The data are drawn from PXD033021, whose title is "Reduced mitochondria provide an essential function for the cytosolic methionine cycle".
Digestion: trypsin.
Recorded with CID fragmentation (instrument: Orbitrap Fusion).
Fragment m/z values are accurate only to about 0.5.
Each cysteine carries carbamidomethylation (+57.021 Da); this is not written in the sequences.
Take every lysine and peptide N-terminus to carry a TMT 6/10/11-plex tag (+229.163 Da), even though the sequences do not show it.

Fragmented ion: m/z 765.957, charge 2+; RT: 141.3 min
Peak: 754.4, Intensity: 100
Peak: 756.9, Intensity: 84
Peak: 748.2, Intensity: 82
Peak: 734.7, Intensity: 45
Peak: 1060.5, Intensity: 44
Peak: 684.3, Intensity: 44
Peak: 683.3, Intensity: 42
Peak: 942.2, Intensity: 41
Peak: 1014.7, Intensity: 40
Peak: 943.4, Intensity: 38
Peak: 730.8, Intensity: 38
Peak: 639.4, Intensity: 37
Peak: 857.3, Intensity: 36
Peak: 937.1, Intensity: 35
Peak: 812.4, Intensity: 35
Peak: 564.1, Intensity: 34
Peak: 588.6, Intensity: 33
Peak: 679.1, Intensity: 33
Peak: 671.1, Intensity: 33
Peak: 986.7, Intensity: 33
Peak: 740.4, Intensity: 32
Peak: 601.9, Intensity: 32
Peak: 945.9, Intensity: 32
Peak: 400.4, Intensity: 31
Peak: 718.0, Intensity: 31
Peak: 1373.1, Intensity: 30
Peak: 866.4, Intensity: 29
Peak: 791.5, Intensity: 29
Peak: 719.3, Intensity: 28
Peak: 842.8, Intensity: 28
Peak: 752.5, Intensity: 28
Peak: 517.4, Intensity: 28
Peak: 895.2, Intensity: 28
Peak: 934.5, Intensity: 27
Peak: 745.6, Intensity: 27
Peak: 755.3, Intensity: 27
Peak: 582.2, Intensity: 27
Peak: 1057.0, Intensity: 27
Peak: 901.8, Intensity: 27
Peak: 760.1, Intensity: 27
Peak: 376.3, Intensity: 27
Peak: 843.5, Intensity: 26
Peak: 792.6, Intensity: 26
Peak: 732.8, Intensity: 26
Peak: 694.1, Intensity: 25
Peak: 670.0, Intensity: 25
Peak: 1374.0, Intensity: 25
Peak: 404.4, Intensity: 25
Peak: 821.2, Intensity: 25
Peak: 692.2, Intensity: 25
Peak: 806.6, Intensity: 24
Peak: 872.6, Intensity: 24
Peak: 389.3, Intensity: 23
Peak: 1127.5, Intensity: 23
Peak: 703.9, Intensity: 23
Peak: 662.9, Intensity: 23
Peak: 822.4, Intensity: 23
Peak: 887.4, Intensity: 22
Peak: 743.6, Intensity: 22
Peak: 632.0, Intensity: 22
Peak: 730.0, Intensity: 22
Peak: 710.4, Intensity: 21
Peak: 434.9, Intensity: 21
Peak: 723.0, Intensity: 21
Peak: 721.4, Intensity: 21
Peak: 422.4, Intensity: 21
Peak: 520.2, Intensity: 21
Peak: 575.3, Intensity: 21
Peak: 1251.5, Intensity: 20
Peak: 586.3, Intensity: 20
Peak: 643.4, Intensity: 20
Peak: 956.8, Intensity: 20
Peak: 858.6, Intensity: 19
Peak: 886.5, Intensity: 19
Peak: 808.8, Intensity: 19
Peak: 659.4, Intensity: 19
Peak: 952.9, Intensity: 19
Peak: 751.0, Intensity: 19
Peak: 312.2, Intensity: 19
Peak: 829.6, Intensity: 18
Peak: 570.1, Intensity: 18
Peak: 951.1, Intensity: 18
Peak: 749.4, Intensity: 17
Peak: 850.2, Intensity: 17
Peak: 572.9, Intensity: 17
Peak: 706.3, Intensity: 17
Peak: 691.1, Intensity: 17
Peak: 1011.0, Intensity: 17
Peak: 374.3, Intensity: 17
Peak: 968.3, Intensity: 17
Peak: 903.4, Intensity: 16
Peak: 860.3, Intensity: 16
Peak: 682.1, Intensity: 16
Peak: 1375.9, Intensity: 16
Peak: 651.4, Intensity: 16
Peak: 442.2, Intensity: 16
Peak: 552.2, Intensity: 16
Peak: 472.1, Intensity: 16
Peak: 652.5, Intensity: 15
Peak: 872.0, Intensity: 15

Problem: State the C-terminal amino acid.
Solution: Arginine (R).

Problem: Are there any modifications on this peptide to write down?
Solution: No.

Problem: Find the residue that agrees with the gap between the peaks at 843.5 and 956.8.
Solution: Difference 113.3, in line with leucine or isoleucine (L/I) (residue mass 113.1).

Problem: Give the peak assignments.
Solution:
y3 389.3
y5 575.3
y8 872.6
y10 1014.7
b2 404.4
b3 517.4
b4 588.6
b5 659.4
b7 843.5
b8 956.8
a2 376.3
prec-H2O^2+ 756.9

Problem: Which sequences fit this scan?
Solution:
- SSLAAALIGEITR	very strong, 99%